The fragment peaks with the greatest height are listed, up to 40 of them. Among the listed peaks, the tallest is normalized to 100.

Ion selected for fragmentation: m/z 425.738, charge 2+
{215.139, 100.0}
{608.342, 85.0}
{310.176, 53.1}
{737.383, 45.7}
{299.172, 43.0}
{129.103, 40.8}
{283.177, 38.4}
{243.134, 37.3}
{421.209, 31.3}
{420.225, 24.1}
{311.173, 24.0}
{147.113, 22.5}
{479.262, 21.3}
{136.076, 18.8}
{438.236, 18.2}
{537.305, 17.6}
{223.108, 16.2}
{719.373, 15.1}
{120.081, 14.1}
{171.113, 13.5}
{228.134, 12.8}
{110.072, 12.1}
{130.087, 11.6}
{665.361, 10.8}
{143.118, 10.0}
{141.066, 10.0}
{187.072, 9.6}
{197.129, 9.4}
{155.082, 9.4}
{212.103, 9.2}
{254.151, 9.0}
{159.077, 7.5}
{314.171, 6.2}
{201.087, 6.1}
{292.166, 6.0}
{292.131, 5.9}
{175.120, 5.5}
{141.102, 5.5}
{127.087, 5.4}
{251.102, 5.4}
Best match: IEALNYK [probable, 95%]
Molecular formula: C39H63N9O12 | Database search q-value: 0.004 | Measured neutral mass: 849.461 Da | Order not fixed by the main ion series: L4-N5
Ion assignments:
147.113  y1
310.176  y2
537.305  y4
608.342  y5
737.383  y6
243.134  b2
314.171  b3
129.103  y1-H2O
130.087  y1-NH3
292.166  y2-H2O
719.373  y6-H2O
215.139  a2
201.087  internal EA
228.134  internal LN
299.172  internal ALN
136.076  imm(Y)

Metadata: Proteins were digested with trypsin. Fragmentation by HCD; spectra measured on Q Exactive.